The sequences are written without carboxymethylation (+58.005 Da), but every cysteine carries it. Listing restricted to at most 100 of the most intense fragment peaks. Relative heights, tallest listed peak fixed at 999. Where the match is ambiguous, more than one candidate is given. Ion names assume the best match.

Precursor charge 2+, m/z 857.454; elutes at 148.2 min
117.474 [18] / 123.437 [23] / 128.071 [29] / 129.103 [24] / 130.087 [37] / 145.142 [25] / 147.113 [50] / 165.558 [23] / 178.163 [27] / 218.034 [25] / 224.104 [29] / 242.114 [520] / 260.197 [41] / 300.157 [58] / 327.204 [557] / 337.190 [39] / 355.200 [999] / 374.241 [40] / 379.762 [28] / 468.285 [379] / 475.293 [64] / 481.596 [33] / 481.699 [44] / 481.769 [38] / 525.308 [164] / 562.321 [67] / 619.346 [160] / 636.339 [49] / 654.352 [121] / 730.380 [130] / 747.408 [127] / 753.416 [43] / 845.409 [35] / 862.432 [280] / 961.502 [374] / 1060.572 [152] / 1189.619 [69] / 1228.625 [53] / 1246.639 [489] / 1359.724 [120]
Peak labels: 128.071 is b1 | 129.103 is y1-H2O | 130.087 is y1-NH3 | 147.113 is y1 | 224.104 is b2-H2O | 242.114 is b2 | 260.197 is y2 | 300.157 is int(IGE) | 327.204 is a3 | 337.190 is b3-H2O | 355.200 is b3 | 374.241 is y3 | 468.285 is b4 | 475.293 is y4 | 525.308 is b5 | 562.321 is y5 | 619.346 is y6 | 636.339 is b6-H2O | 654.352 is b6 | 730.380 is y7-NH3 | 747.408 is y7 | 753.416 is b7 | 845.409 is y8-NH3 | 862.432 is y8 | 961.502 is y9 | 1060.572 is y10 | 1189.619 is y11 | 1228.625 is y12-H2O | 1246.639 is y12 | 1359.724 is y13
Call: (+27.99)-VNIIGEVVDQGSTNLK (confidence 0.90)
Modifications: formylation on the N-terminus
Theoretical neutral mass: 1712.8945 Da
Bond coverage: 15 of 15
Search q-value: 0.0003
Protein: Gamma-adducin (ADD3, Q9UEY8)
Species: Homo sapiens
Residues the ladder does not order: none

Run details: The sample originates from Homo sapiens. Conditions of this sample: material: immortalized podocytes, streptavidin pulldown; treatment: BioID bait Rac1; genotype: nucleotide-free mutant. The protease here was trypsin. Measurements were performed with Orbitrap Fusion as the instrument.